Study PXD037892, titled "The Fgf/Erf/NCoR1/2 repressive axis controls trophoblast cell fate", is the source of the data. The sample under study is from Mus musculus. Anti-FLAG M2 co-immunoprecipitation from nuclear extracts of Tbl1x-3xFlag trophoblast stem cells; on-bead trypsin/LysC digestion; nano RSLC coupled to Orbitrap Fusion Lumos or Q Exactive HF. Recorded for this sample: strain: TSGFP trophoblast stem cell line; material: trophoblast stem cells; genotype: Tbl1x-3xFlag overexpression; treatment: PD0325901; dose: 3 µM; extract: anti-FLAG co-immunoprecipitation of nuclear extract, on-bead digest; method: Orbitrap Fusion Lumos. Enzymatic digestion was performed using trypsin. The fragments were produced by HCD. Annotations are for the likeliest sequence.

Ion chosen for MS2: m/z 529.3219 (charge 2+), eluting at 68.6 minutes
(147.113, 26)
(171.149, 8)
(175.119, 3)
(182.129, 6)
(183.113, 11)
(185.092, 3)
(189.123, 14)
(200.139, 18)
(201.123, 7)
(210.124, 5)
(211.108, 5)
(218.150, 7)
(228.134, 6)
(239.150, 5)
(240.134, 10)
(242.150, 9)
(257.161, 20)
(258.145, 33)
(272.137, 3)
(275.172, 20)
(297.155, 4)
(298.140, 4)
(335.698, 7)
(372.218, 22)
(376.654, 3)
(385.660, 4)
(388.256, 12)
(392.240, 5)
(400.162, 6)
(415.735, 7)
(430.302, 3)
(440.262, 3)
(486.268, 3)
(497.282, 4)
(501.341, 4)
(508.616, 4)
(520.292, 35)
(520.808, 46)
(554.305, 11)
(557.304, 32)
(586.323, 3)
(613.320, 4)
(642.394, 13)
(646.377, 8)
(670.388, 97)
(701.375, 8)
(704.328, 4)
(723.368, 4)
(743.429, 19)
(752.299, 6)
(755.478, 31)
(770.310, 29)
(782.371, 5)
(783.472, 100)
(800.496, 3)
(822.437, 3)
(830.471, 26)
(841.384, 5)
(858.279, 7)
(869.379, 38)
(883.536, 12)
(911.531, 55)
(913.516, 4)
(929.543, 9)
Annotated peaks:
* 783.472 = b7
* 670.388 = b6
* 911.531 = b8
* 520.808 = precursor-NH3++
* 258.145 = y2-NH3
* 557.304 = b5
* 755.478 = a7
* 147.113 = y1
* 275.172 = y2
* 257.161 = y2-H2O
* 642.394 = a6
* 883.536 = a8
* 388.256 = y3
* 242.150 = internal LQ
* 335.698 = b6++
* 392.240 = b7++
* 501.341 = y4
* 272.137 = b2
* 486.268 = b4
Likeliest peptide: RDTLALLQK
ID confidence: very high
PTMs: none | Precursor mass error: +0.1 ppm | Bond coverage: 6 of 8